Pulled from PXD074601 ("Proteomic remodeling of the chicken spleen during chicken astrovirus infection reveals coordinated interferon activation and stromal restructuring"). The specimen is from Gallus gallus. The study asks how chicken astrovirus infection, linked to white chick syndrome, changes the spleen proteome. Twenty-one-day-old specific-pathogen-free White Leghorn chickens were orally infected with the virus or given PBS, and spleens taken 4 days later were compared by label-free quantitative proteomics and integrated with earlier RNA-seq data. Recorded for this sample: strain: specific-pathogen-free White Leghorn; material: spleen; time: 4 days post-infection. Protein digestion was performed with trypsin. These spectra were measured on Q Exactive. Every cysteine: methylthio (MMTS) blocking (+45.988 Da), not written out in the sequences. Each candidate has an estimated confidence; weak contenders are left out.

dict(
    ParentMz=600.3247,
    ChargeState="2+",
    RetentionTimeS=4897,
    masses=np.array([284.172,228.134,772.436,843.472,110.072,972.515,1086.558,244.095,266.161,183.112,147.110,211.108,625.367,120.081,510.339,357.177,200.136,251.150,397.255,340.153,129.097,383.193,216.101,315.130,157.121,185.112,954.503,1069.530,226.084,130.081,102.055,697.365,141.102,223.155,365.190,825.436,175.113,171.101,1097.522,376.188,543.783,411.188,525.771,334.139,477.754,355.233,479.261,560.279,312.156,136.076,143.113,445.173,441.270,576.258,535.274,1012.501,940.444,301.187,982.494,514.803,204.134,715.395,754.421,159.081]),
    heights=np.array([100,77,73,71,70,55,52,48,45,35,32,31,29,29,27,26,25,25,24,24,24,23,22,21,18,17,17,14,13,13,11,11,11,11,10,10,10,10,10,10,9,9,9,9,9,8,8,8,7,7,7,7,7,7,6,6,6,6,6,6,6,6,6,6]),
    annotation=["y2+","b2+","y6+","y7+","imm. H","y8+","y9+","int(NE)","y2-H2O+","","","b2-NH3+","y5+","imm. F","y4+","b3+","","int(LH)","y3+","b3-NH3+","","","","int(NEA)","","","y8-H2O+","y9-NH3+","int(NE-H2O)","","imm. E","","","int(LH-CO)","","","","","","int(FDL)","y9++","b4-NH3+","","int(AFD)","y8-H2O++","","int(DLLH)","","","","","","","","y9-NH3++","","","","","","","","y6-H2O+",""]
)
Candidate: INEAFDLLHK
P(correct): 0.99
Alternatives: none found
Calculated monoisotopic mass: 1198.6346 Da; Precursor mass error: +0.2 ppm; Measured neutral mass: 1198.635 Da; Order not fixed by the main ion series: H9-K10